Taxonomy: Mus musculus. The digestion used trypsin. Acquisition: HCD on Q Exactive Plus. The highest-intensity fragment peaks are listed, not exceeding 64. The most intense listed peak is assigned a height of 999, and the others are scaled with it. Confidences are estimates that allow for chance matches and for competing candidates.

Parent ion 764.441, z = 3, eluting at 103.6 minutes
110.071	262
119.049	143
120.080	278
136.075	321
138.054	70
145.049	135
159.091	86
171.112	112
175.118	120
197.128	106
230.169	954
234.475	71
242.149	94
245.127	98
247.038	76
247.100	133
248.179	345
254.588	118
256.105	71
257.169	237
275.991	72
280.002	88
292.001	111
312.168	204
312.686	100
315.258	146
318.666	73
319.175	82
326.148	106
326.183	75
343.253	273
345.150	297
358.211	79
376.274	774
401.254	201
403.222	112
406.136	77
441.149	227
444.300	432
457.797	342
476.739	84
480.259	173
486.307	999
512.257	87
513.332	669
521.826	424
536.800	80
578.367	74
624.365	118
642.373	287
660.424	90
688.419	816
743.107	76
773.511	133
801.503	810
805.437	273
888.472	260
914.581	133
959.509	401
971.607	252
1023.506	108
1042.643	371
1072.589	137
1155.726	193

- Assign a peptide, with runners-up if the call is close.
  (+229.16)-LTPFILGALIAM(+15.99)YEHK(+229.16) (0.99)

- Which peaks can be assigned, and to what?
  376.274 y1, 513.332 y2, 257.169 y2²⁺, 642.373 y3, 805.437 y4, 403.222 y4²⁺, 476.739 y5²⁺, 1023.506 y6, 512.257 y6²⁺, 343.253 b1, 444.300 b2, 688.419 b4, 801.503 b5, 914.581 b6, 971.607 b7, 1042.643 b8, 1155.726 b9, 624.365 y3-H2O, 312.686 y3-H2O²⁺, 888.472 y5-CH4SO, 959.509 y6-CH4SO, 480.259 y6-CH4SO²⁺, 1072.589 y7-CH4SO, 315.258 a1, 660.424 a4, 773.511 a5, 743.107 parent-CH4SO³⁺, 171.112 int LG, 242.149 int LGA, 245.127 int PF, 358.211 int PFI, 110.071 H immonium, 120.080 F immonium, 136.075 Y immonium, 230.169 whole tag